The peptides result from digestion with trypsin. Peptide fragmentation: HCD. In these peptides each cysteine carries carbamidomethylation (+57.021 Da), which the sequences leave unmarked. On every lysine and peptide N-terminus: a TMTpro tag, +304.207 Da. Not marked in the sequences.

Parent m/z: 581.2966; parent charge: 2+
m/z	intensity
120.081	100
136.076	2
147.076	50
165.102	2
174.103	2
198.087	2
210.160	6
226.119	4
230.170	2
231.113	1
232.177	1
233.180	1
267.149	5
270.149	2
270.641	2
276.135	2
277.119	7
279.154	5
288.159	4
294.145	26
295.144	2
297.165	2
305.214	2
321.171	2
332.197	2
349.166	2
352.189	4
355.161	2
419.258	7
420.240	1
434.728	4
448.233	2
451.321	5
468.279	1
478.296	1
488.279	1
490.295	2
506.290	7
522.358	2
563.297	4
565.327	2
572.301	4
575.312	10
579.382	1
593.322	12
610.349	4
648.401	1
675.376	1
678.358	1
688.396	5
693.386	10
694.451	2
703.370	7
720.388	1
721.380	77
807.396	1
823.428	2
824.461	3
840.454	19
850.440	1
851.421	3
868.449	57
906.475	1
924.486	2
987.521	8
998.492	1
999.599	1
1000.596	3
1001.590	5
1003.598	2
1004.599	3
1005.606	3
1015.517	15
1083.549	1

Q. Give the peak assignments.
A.
- y1 +Q, 147.076
- y2 +F, 294.145
- b1 +N, 419.258
- b2 +S, 506.290
- b3 +S, 593.322
- b4 +Q, 721.380
- b5 +F, 868.449
- b6 +F, 1015.517
- y2-H2O, 276.135
- y2-NH3, 277.119
- b2-H2O, 488.279
- b3-H2O, 575.312
- b4-H2O, 703.370
- b5-H2O, 850.440
- b5-NH3, 851.421
- b6-NH3, 998.492
- a2, 478.296
- a3, 565.327
- a4, 693.386
- a5, 840.454
- a6, 987.521
- internal FF-CO, 267.149
- internal FF, 295.144
- imm F, 120.081
- intact tag, 305.214

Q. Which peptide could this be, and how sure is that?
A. NSSQFFQ
ID confidence: 99%
Could also be: nothing close